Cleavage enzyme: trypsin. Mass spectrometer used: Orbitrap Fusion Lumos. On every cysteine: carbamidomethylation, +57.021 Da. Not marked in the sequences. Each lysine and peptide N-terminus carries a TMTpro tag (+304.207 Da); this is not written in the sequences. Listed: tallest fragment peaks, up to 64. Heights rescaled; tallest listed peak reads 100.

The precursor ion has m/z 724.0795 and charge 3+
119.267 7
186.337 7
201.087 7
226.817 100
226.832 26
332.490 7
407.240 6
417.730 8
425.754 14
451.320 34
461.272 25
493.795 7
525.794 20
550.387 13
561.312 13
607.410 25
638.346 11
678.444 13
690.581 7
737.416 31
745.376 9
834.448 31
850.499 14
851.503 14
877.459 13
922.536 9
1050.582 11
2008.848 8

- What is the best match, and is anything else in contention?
  FGEVIAEAIEEAGVK
Confidence in the match: secure, 99%

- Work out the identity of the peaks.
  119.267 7 n/a
186.337 7 n/a
201.087 7 n/a
226.817 100 n/a
226.832 26 n/a
332.490 7 n/a
407.240 6 n/a
417.730 8 n/a
425.754 14 n/a
451.320 34 y1
461.272 25 n/a
493.795 7 n/a
525.794 20 n/a
550.387 13 y2
561.312 13 n/a
607.410 25 y3
638.346 11 b3
678.444 13 y4
690.581 7 n/a
737.416 31 b4
745.376 9 n/a
834.448 31 n/a
850.499 14 b5
851.503 14 b5 isotope
877.459 13 n/a
922.536 9 n/a
1050.582 11 b7
2008.848 8 n/a

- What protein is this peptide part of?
  Putative nucleoside-diphosphate-sugar epimerase (Bd3174, Q6MII3), residues 85 to 99.

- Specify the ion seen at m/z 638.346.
  m/z 638.346 is assigned as b3, that is, the first 3 residues (FGE), charge 1+.

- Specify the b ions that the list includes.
  b3, b4, b5 and b7.

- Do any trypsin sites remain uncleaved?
  Count: 0.